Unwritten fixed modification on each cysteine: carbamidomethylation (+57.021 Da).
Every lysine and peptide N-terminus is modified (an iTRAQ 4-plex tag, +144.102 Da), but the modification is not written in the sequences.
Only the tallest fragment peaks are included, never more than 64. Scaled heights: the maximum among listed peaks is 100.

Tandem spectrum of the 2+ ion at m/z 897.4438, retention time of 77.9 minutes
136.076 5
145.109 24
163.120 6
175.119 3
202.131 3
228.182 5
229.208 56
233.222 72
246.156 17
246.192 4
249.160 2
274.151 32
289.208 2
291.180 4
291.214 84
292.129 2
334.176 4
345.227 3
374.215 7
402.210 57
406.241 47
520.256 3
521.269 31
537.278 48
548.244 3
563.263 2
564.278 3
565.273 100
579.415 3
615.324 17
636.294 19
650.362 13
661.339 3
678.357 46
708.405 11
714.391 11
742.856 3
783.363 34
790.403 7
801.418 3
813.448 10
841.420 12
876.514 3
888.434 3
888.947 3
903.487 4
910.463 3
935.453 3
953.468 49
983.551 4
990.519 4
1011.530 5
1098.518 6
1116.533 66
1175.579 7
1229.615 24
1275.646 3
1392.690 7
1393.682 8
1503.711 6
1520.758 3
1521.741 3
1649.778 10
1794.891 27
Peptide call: EQYIYGIFDDDK
Estimated probability: 0.99
Lower-ranked matches: nothing close
Modified residues: only the fixed ones | Formula: C77[13C]6H120N16[15N]2O26 | Cleavages seen: 10 of 11 | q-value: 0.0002 | Order not fixed by the main ion series: G6-I7
Ion assignments: [(136.076, "immonium Y"), (145.109, "whole tag"), (246.156, "a1"), (274.151, "b1"), (291.214, "y1"), (292.129, "internal QY"), (334.176, "internal IYG"), (374.215, "a2"), (402.210, "b2"), (406.241, "y2"), (521.269, "y3"), (537.278, "a3"), (548.244, "b3-NH3"), (565.273, "b3"), (636.294, "y4"), (650.362, "a4"), (678.357, "b4"), (783.363, "y5"), (841.420, "b5"), (888.434, "parent-H2O²⁺"), (935.453, "y7-H2O"), (953.468, "y7"), (1011.530, "b7"), (1098.518, "y8-H2O"), (1116.533, "y8"), (1229.615, "y9"), (1392.690, "y10"), (1393.682, "y10 isotope"), (1503.711, "y11-NH3")]

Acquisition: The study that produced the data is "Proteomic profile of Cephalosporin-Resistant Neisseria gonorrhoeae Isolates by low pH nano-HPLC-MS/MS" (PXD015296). Sample origin: Neisseria gonorrhoeae. Experimental condition: material: cells; medium: GC agar; time: 20 h growth; extract: whole-cell lysate, tryptic peptides; itraq channels: reference strain ATCC 49226 (114) and three cephalosporin-resistant clinical isolates (115, 116, 117). Peptides were generated by digestion with trypsin. MS used: Q Exactive.